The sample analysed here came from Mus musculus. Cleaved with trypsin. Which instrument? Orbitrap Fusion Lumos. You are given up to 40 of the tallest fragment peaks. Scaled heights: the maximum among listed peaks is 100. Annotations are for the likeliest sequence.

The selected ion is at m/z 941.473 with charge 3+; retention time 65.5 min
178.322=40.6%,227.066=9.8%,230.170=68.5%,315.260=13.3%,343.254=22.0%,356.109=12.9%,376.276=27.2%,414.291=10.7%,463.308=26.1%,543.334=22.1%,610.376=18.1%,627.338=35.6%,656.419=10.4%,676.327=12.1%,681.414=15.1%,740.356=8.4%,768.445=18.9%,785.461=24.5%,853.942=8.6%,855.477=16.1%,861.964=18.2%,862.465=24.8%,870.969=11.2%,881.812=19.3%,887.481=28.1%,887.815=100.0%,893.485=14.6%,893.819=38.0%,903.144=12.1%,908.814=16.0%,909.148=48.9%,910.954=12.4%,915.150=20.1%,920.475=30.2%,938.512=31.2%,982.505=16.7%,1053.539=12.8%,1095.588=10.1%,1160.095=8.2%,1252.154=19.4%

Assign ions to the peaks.
230.170 (cleaved tag); 315.260 (a1); 343.254 (b1); 376.276 (y1); 414.291 (b2); 463.308 (y2); 543.334 (b3); 610.376 (y3); 627.338 (b9-H3PO4 2+); 656.419 (b4); 676.327 (b9 2+); 681.414 (y4); 740.356 (b10 2+); 768.445 (y5); 785.461 (b5); 855.477 (y6); 861.964 (b13-H3PO4 2+); 862.465 (b13-H3PO4 2+ 13C); 908.814 (parent-H3PO4 3+); 909.148 (parent-H3PO4 3+ 13C); 910.954 (b13 2+); 938.512 (y7-CH4SO); 1053.539 (y8-CH4SO)

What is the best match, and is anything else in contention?
[+229.1629]-LAELEQRS[+79.9663]DQLLDM[+15.9949]SSAFSK[+229.1629] (firm, 99%)